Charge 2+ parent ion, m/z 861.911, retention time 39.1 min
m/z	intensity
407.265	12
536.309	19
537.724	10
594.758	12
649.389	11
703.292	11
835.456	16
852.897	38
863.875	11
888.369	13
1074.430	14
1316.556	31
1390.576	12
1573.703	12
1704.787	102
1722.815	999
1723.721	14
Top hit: KDESENNAGEIEFIK 90%
Modifications: none; Elemental formula: C73H115N19O29; Explained intensity: 88%; Cleavages seen: 5 of 14; Neutral mass: 1721.807 Da; Order not shown by the fragments: K1-N6, N7-A8, G9-E10, F13-K15
Peak annotations:
407.265	12	y3+
536.309	19	y4+
537.724	10	b10++
594.758	12	unassigned
649.389	11	y5+
703.292	11	b6+
835.456	16	y7+
852.897	38	precursor-H2O++
863.875	11	unassigned
888.369	13	b8+
1074.430	14	b10+
1316.556	31	b12+
1390.576	12	unassigned
1573.703	12	unassigned
1704.787	102	unassigned
1722.815	999	precursor+
1723.721	14	unassigned

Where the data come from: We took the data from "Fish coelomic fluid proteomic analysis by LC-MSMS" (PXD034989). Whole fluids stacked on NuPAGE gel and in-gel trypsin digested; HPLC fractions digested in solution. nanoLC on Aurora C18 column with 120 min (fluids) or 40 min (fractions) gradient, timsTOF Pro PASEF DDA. For digestion, trypsin was used. Recorded on timsTOF Pro.